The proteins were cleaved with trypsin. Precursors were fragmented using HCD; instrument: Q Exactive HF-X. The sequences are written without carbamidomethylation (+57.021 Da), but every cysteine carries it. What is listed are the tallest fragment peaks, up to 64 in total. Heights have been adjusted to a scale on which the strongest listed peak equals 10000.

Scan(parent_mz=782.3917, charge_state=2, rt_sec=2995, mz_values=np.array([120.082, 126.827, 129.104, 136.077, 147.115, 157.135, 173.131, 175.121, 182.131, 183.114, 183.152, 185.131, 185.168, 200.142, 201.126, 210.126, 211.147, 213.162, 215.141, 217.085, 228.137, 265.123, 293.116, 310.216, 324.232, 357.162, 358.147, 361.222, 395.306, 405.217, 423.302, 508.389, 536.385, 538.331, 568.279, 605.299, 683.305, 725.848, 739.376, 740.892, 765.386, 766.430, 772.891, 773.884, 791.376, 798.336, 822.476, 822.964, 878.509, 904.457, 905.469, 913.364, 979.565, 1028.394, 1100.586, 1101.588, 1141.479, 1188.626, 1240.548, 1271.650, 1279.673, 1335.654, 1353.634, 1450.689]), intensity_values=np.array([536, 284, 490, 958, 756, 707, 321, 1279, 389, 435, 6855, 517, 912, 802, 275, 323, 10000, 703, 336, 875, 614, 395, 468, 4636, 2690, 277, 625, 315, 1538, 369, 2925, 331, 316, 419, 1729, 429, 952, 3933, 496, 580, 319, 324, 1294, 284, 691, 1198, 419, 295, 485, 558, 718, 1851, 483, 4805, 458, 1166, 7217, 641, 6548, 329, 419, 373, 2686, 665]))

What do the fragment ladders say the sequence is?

In neutral form, the 2+ precursor at m/z 782.3917 has a mass of 1562.769 Da.

y ions: C-terminus first, starting mass water plus a proton (19.018):
y1 175.121: +156.103 = R
y3 405.217: +230.096 = tentatively E + T, or M + V, order unknown
y4 568.279: +163.062 = Y
y5 683.305: +115.026 = D
y6 798.336: +115.031 = D
y7 913.364: +115.028 = D
y8 1028.394: +115.030 = D
y9 1141.479: +113.085 = L/I
y10 1240.548: +99.069 = V
y11 1353.634: +113.086 = L/I
y12 1450.689: +97.055 = P
MH+ exceeds the last y ion by 113.09, corresponding to L/I

b ladder as read from the N-terminus, with a proton (1.007) as the base:
b2 211.147: +210.140 = tentatively L/I + P, order unknown
b3 324.232: +113.085 = L/I
b4 423.302: +99.070 = V
b5 536.385: +113.083 = L/I

That gives LPLVLDDDDY[gap 230.096]R; these steps do not settle the rest. Read L as L or I.

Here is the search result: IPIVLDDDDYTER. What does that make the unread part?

230.096: TE, 230.090 by calculation
Calculated mass 1562.746 Da; observed 1562.769 Da.

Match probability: 0.99
Assignments:
imm. Y	136.077
y1	175.121
a2	183.152
int(IV-CO)	185.168
b2	211.147
int(IV)	213.162
int(YT)	265.123
int(PIV)	310.216
b3	324.232
a4	395.306
y3	405.217
b4	423.302
a5	508.389
b5	536.385
int(PIVLD)	538.331
y4	568.279
y5	683.305
y12++	725.848
p-NH3++	773.884
y6	798.336
y7	913.364
y8	1028.394
y9	1141.479
y10	1240.548
y11	1353.634
y12	1450.689